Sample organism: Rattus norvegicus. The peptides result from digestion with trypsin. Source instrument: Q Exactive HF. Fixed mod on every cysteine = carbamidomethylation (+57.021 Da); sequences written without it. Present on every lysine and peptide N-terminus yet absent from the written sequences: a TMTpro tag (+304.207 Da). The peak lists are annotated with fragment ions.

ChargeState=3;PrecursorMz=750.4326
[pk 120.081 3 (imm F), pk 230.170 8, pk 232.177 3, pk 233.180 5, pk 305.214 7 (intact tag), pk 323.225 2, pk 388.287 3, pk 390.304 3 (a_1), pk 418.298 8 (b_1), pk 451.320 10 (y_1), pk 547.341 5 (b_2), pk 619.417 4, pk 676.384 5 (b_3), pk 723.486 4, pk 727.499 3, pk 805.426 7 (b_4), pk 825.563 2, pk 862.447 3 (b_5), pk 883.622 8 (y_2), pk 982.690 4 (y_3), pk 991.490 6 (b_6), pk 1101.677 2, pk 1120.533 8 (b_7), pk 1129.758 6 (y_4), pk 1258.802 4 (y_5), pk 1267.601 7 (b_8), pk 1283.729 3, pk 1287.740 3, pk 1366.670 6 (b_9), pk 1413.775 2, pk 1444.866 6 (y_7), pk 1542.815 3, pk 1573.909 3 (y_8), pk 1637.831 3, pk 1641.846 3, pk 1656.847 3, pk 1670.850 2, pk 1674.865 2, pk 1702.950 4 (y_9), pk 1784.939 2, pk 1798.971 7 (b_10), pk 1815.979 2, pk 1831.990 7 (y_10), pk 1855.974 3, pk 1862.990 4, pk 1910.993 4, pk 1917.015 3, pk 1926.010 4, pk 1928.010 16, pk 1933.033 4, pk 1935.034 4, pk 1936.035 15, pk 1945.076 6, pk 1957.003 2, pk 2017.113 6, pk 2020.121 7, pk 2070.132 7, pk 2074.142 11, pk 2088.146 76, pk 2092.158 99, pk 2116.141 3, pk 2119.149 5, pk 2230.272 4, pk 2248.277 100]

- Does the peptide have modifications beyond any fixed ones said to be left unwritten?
  No, none.

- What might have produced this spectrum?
  * LEEEGEEFVKK: 0.99

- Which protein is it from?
  Sterol carrier protein 2 (Scp2, P11915), residues 444 to 454 (shared; other genes: 1).

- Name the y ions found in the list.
  y1, y2, y3, y4, y5, y7, y8, y9 and y10.

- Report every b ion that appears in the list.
  b1, b2, b3, b4, b5, b6, b7, b8, b9 and b10.

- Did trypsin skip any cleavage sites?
  Yes, 1; the enzyme did not cut after K10.